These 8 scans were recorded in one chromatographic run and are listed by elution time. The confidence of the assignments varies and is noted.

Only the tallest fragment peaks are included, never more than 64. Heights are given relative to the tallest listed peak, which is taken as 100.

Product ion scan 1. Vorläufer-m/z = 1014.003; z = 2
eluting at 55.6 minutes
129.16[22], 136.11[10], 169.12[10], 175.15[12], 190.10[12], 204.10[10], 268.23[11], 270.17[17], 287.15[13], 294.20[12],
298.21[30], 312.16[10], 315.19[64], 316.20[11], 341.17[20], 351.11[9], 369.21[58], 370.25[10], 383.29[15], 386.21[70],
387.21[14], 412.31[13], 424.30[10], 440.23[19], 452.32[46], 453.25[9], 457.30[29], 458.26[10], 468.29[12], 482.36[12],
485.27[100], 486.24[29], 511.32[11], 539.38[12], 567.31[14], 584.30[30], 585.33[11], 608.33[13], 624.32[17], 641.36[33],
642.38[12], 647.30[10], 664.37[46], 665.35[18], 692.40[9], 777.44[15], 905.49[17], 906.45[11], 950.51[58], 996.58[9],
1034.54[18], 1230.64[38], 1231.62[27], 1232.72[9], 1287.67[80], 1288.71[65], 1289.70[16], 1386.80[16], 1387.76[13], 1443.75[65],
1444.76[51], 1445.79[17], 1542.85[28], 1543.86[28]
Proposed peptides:
- [Carbamidomethyl]-C[Carbamidomethyl]PAVVGVGPVEQLPDYNR - medium, 65%
Explained peaks: b4 485.27 | y11 1287.67 | b3 386.21 | y13 1443.75 | y11 13C 1288.71 | b2 315.19 | y13 13C 1444.76 | y5 664.37 | y3 452.32 | y10 1230.64 | b6 641.36 | b5 584.30 | a4 457.30 | b4 13C 486.24 | y14 13C 1543.86 | y14 1542.85 | y10 13C 1231.62 | y5 13C 665.35 | y8 1034.54 | y7 905.49 | y12 1386.80 | y6 777.44 | b3 13C 387.21 | y4 567.31 | y12 13C 1387.76 | a2 287.15 | b6 13C 642.38 | a1 190.10 | b4-NH3 468.29 | y1 175.15 | b5 13C 585.33 | y7 13C 906.45 | y5-NH3 647.30 | immonium Y 136.11 | y3 13C 453.25

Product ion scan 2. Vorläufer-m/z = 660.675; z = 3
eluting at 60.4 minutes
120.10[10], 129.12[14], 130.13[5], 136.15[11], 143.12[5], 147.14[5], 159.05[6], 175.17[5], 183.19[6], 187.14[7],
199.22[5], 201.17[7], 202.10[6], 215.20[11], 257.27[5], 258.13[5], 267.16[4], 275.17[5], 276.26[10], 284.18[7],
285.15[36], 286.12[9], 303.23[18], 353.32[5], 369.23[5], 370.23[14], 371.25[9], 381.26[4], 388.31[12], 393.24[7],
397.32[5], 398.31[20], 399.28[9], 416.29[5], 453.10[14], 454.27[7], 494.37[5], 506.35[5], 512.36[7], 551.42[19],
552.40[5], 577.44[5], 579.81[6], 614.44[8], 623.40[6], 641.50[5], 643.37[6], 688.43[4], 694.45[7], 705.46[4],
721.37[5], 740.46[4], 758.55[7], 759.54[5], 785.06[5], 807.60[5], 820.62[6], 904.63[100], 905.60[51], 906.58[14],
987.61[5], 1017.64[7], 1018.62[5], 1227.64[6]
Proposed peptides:
- EIPADIIYEDDKAIAFR isolated at M+1 - fairly high, 85%
Taxon: Exaiptasia diaphana
Explained peaks: a2 215.20 | immonium Y 136.15 | immonium F 120.10 | y10^2+ 614.44 | y10 1227.64 | y1 175.17 | y5 577.44 | y6^2+ 353.32 | y4 506.35 | y6-NH3 688.43 | y6 705.46

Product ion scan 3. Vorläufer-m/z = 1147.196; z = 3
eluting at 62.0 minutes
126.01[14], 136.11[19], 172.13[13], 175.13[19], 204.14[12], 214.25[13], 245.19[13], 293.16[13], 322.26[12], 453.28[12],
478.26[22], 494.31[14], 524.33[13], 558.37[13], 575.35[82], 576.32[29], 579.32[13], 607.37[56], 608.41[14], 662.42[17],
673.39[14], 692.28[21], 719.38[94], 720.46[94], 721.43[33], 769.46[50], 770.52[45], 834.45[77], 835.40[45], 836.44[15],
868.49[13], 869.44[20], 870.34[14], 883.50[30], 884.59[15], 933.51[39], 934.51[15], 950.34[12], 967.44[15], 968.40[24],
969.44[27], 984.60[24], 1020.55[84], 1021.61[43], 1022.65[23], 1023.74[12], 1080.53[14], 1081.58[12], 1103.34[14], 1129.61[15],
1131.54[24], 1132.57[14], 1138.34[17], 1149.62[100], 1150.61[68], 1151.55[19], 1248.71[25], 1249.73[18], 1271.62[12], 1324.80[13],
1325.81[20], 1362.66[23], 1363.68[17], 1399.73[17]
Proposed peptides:
- LNLHEIYTGNDEVNGDEYNVESVDGSPGVFR isolated at M+1 - high, 98%
Taxon: Exaiptasia diaphana
Explained peaks: y11 1149.62 | b6 720.46 | y7 719.38 | y10 1020.55 | y5 575.35 | y8 834.45 | y11 13C 1150.61 | b5 607.37 | y10 13C 1021.61 | y9 933.51 | b6 13C 721.43 | b7 883.50 | y5 13C 576.32 | y12 1248.71 | y11-H2O 1131.54 | b8 984.60 | y13 1362.66 | y4 or b4 478.26 | y1 175.13 | immonium Y 136.11 | y12 13C 1249.73 | b12 1399.73 | y6 662.42 | y13 13C 1363.68 | y9 13C 934.51 | b8-NH3 967.44 | b7 13C 884.59 | b5 13C 608.41 | a5 579.32 | y5-NH3 558.37 | y2 322.26

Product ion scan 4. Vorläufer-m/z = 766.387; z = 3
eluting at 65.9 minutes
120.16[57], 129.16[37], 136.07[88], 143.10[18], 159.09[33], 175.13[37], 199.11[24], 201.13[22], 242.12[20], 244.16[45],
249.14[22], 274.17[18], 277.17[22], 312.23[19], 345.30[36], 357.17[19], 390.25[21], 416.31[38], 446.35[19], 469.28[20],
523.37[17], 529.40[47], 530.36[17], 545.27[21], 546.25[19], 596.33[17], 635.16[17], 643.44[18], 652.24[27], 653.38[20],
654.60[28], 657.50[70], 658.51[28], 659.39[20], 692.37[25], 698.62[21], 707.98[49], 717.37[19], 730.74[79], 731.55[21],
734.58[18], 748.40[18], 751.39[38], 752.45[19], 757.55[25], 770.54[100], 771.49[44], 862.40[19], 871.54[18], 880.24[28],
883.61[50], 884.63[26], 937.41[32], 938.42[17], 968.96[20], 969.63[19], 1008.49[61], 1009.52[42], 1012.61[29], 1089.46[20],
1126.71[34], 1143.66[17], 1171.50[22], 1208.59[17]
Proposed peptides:
- EH[Carbamidomethyl]QAEVEGAYNELLQLAAVR - low, 45%
- EHQAE[Carbamidomethyl]VEGAYNELLQLAAVR - very low, 15%
- E[Carbamidomethyl]HQAEVEGAYNELLQLAAVR - very low, 5%
The site of the modification is ambiguous.
Explained peaks under the best match: y7 770.54 | immonium Y 136.07 | y6 657.50 | b9 1008.49 | y8 883.61 | b12^2+ 707.98 | y5 529.40 | y7 13C 771.49 | b9 13C 1009.52 | y4 416.31 | b6 751.39 | y1 175.13 | y3 345.30 | y10 1126.71 | b8 937.41 | y9 1012.61 | y6 13C 658.51 | b5 652.24 | y8 13C 884.63 | b10 1171.50 | b8^2+ 469.28 | b6 13C 752.45 | b7-H2O 862.40 | b11^2+ 643.44 | y2 274.17 | y5 13C 530.36 | b4 523.37 | b8 13C 938.42

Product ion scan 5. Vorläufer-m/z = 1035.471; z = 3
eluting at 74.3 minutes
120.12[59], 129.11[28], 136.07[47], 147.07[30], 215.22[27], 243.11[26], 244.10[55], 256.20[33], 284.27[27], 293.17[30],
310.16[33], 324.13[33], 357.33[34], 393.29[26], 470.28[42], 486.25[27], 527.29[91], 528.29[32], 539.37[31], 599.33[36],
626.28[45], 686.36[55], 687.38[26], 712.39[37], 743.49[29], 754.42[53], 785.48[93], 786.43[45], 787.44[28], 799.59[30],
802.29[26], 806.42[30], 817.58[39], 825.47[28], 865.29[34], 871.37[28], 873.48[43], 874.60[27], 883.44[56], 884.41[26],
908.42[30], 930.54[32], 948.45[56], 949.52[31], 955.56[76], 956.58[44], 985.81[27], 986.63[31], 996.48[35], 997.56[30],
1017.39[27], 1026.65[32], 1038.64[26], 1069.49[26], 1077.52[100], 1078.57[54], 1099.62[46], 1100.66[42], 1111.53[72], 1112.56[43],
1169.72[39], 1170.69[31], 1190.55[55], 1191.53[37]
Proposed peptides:
- H[Carbamidomethyl]ETNFVYEIIDNTC[Carbamidomethyl]SLDIEQVGC[Carbamidomethyl]YK - low, 55%
- [Carbamidomethyl]-HETNFVYEIIDNTC[Carbamidomethyl]SLDIEQVGC[Carbamidomethyl]YK - very low, 10%
- HE[Carbamidomethyl]TNFVYEIIDNTC[Carbamidomethyl]SLDIEQVGC[Carbamidomethyl]YK - very low, 10%
The site of the modification is ambiguous.
Explained peaks under the best match: b8 1077.52 | b6 785.48 | y4 527.29 | y9 1111.53 | immonium F 120.12 | b7 948.45 | y7 883.44 | b5 686.36 | b9 1190.55 | b8 13C 1078.57 | y6 754.42 | immonium Y 136.07 | b6 13C 786.43 | y5 626.28 | y9 13C 1112.56 | y3 470.28 | b13^2+ 817.58 | b9 13C 1191.53 | y8 996.48 | y2 310.16 | b2 324.13 | y4 13C 528.29 | b4 or b8^2+ 539.37 | b7 13C 949.52 | y1 147.07 | y1-H2O 129.11 | b6^2+ 393.29 | y7 13C 884.41 | b5 13C 687.38

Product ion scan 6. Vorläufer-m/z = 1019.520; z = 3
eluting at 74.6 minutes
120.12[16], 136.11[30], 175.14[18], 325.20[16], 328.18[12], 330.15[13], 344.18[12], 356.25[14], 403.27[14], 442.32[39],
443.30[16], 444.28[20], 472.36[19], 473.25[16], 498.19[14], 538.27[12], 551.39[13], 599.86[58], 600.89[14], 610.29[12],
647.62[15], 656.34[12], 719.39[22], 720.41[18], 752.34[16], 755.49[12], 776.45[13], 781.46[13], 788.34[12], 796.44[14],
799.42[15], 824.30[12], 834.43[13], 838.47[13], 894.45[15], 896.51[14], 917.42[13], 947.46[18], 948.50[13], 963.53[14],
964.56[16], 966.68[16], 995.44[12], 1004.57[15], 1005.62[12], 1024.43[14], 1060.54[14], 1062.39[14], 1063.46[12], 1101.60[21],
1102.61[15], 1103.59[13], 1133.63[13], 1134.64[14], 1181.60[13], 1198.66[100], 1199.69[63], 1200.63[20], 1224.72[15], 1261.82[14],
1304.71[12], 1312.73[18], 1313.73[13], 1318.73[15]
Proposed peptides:
- GPVAFPTEPPFTAYVGNLPPSTIQGDLDR - fairly high, 90%
Explained peaks: y11 1198.66 | y11 13C 1199.69 | y11^2+ 599.86 | immonium Y 136.11 | y10 1101.60 | a5 444.28 | b5 472.36 | y1 175.14 | b13 1312.73 | b4 325.20 | immonium F 120.12 | b8 799.42 | y10 13C 1102.61 | y9 1004.57 | b26-H2O^2+ 1318.73 | y3 403.27 | b9 896.51 | y8 917.42 | b13 13C 1313.73 | b6-H2O or y10^2+ 551.39 | y11-NH3 1181.60 | b8-H2O 781.46 | y9 13C 1005.62

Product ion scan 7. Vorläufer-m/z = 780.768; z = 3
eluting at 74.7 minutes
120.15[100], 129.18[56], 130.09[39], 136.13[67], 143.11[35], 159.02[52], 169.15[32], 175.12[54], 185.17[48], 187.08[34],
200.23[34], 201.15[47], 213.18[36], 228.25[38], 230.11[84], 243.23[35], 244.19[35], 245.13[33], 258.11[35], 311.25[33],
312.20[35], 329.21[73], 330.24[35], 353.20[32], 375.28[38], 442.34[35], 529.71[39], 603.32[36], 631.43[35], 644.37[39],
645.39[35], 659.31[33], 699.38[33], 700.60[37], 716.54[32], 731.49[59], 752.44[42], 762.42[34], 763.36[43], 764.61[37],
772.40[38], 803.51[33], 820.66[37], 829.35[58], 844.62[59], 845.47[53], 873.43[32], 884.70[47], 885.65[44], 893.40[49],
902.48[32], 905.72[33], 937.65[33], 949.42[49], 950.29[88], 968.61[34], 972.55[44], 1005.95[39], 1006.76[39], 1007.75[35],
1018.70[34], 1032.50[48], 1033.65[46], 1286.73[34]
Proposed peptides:
- DNVILQQEISNLKIQLDSLR isolated at M+1 - fairly high, 95%
Explained peaks: b2 230.11 | b3 329.21 | y7 844.62 | y6 731.49 | y14^2+ 829.35 | y1 175.12 | y8 972.55 | y11^2+ 644.37 | y3 375.28 | y12^2+ 700.60 | y5 603.32 | b4 442.34 | y11 1286.73

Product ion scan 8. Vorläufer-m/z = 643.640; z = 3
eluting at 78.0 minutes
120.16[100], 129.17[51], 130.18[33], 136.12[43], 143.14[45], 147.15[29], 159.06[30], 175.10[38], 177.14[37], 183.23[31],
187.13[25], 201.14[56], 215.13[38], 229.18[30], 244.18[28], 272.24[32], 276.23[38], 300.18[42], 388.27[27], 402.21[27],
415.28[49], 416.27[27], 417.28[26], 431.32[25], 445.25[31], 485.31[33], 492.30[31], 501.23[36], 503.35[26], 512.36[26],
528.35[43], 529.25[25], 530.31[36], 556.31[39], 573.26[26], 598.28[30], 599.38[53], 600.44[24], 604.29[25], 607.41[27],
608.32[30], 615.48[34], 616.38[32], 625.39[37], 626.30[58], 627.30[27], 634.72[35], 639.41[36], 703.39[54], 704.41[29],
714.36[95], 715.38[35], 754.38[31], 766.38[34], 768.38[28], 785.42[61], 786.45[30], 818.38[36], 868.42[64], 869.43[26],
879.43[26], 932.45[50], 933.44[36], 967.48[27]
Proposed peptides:
- [Carbamidomethyl]-LEDLADAIVNDFAYM[Oxidation]R - fairly high, 85%
Taxon: Exaiptasia diaphana
Explained peaks: immonium F 120.16 | b6 714.36 | b7 785.42 | y5 703.39 | b5 599.38 | y7 932.45 | b3 415.28 | a1 143.14 | b4 528.35 | immonium Y 136.12 | b2 300.18 | y4 556.31 | y1 175.10 | y7 13C 933.44 | y6 818.38 | b6 13C 715.38 | y3 485.31 | a2 272.24 | y10^2+ 608.32 | b7 13C 786.45 | y5 13C 704.41 | y9^2+ 573.26 | b5 13C 600.44

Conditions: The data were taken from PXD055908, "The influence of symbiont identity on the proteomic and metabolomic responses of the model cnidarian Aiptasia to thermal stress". Sample species: Exaiptasia diaphana. Experimental condition: material: host tissue fraction (symbionts removed). Proteins were cut into peptides with trypsin. MS/MS on Orbitrap Fusion Lumos, fragmentation by HCD. The fragment scans are low resolution (about ±0.5 m/z).